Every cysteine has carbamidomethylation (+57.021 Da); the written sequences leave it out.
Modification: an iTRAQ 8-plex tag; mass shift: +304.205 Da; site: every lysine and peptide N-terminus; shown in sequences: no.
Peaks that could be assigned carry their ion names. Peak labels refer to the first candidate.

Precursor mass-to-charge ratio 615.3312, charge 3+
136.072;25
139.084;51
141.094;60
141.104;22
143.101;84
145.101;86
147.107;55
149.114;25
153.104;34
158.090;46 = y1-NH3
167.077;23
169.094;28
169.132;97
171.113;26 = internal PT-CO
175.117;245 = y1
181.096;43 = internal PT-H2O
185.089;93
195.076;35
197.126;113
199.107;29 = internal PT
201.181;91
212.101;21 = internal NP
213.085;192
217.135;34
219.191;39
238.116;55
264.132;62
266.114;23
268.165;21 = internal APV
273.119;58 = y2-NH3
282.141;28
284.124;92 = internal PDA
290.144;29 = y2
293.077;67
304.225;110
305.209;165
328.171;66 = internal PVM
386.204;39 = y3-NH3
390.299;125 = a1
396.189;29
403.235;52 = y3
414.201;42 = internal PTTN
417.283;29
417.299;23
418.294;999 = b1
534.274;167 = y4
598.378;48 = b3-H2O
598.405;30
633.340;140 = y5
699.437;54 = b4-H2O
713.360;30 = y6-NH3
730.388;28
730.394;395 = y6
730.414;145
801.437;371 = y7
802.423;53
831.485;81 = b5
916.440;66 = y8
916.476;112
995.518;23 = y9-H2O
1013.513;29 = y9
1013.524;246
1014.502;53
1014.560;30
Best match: LPTTNPDAPVMLDR
Conf.: 0.99
Bonds covered: 10 of 13
Neutral mass: 1842.972 Da

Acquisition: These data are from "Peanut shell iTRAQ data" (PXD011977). Origin (species): Arachis hypogaea. Recorded for this sample: run type: fraction series; material: shell; extract: high-pH reversed-phase peptide fraction; itraq channels: mixed treatment conditions. The protein sample was treated with trypsin for digestion. Run on TripleTOF 5600.